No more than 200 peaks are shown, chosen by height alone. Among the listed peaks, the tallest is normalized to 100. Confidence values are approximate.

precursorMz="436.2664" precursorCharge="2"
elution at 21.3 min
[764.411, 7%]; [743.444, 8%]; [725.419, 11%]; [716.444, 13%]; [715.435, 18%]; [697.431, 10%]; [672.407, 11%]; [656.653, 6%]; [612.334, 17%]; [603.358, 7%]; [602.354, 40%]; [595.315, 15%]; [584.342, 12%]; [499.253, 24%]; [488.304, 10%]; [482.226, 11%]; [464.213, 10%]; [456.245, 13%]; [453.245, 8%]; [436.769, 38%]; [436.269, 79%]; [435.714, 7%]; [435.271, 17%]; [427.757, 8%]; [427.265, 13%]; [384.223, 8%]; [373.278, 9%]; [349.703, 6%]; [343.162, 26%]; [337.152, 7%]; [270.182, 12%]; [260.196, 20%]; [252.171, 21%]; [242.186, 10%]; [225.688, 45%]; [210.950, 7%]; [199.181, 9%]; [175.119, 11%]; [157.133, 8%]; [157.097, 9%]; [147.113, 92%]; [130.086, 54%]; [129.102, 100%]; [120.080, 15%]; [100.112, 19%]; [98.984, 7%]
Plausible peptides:
1) [Formyl]-KLNDLIK, probability 0.90
Mods: formylation on the N-terminus | Elemental formula: C39H70N10O12 | Calculated monoisotopic mass: 870.5175 Da | Matched intensity: 65% | Backbone bonds with an ion: 6 of 6 | Neutral mass: 870.518 Da | Order taken from the database: none
Interpreted peaks: 129.10 a1+ | 147.11 y1+ | 130.09 y1-NH3+ | 602.35 y5+ | 343.16 int(LND) | 499.25 b4+ | 252.17 b2-H2O+ | 260.20 y2+ | 715.44 y6+ | 612.33 b5+ | 595.32 b5-NH3+ | 716.44 y6+ iso1 | 427.27 precursor-H2O++ | 456.25 int(LNDL) | 270.18 b2+ | 584.34 y5-H2O+ | 482.23 b4-NH3+ | 725.42 b6+ | 242.19 a2+ | 488.30 y4+ | 697.43 y6-H2O+ | 157.10 b1+ | 373.28 y3+ | 427.76 precursor-NH3++ | 384.22 b3+ | 603.36 y5+ iso1 | 349.70 y6-NH3++

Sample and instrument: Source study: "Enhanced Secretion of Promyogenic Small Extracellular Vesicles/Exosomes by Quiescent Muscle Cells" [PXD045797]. In terms of species, the sample is from Mus musculus. Experimental condition: strain: C2C12A2 myoblast subclone; material: small extracellular vesicles (exosomes) from culture supernatant; extract: ultracentrifugation exosome pellet, SDS-PAGE in-gel trypsin digest. Digest: trypsin. How were the spectra acquired? On Orbitrap Exploris 240, using HCD.